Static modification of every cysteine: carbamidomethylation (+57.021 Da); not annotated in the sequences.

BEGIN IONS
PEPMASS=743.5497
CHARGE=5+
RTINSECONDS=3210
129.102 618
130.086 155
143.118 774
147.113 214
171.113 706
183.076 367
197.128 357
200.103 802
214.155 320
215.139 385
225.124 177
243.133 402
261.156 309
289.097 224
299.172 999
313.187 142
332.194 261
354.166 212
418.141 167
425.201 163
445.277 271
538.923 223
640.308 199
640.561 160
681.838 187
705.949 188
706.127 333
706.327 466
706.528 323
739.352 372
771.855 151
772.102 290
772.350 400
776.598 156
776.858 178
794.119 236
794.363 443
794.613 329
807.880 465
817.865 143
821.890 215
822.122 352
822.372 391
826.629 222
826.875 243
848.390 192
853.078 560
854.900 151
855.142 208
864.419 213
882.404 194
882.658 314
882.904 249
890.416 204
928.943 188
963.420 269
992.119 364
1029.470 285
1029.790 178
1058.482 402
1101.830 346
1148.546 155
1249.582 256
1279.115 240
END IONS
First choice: VAQLEAQCQEPCKDTVQ(deam)IHDITGKDCQDIANK
Confidence: 0.70
Alternatives: VAQLEAQCQ(deam)EPCKDTVQIHDITGKDCQDIANK (prob. 0.10); VAQLEAQ(deam)CQEPCKDTVQIHDITGKDCQDIANK (prob. 0.10)
Positional isomers that this scan does not fully resolve.
Peak labels for the leading candidate:
129.102 y1-H2O
130.086 y1-NH3
143.118 a2
147.113 y1
171.113 b2
197.128 int IT-H2O
200.103 int AQ
215.139 int IT
225.124 int LE-H2O
243.133 int LE
261.156 y2
289.097 int QC
299.172 b3
313.187 int AQL
332.194 y3
418.141 int CQE
445.277 y4
538.923 y14+++
681.838 y12++
739.352 y13++
771.855 b13++
807.880 y14++
848.390 y7
853.078 y22+++
864.419 y15++
928.943 y16++
963.420 y8
992.119 y25+++
1058.482 y27+++
1148.546 y10
1249.582 y11
1279.115 y22++

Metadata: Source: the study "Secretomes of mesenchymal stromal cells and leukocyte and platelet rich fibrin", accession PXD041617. Material from Homo sapiens was analysed. The proteins underwent trypsin digestion. Acquisition details: instrument LTQ Orbitrap Elite, fragmentation HCD.